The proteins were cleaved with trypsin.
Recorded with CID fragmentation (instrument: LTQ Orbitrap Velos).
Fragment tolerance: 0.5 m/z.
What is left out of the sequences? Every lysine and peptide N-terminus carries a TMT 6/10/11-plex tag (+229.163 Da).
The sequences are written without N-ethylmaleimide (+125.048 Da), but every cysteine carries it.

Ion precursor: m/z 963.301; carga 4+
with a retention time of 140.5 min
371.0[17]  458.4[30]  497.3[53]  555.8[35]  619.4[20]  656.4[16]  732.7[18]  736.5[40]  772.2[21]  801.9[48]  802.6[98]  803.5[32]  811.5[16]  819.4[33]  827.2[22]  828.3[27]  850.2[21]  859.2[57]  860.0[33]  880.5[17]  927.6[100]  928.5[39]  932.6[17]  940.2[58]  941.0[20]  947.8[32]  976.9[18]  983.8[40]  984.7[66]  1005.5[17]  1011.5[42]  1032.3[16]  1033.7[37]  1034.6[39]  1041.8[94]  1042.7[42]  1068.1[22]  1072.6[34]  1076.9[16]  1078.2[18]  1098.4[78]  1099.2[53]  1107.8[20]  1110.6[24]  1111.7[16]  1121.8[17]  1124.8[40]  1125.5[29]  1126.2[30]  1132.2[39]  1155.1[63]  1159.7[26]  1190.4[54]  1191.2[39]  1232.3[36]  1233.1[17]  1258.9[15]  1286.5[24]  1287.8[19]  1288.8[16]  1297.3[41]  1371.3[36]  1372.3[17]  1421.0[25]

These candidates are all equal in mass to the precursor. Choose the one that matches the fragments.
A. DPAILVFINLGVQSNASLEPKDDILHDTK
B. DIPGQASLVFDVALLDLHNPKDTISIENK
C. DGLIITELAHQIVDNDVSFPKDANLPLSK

B: DIPGQASLVFDVALLDLHNPKDTISIENK.

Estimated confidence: secure
What each peak is: {"619.4": "y3", "819.4": "y5", "932.6": "y6", "1033.7": "y7", "927.6": "y12^2", "1041.8": "y14^2", "1098.4": "y15^2", "1155.1": "y16^2", "1190.4": "y17^2", "1297.3": "y19^2", "458.4": "b2", "371.0": "b5^2", "811.5": "b6", "1110.6": "b9", "828.3": "b14^2", "1124.8": "b19^2", "940.2": "b22^3", "1078.2": "b26^3", "880.5": "b7-18", "732.7": "y15^3 or y4", "1011.5": "b8 or b24^3", "1111.7": "b9 isotope"}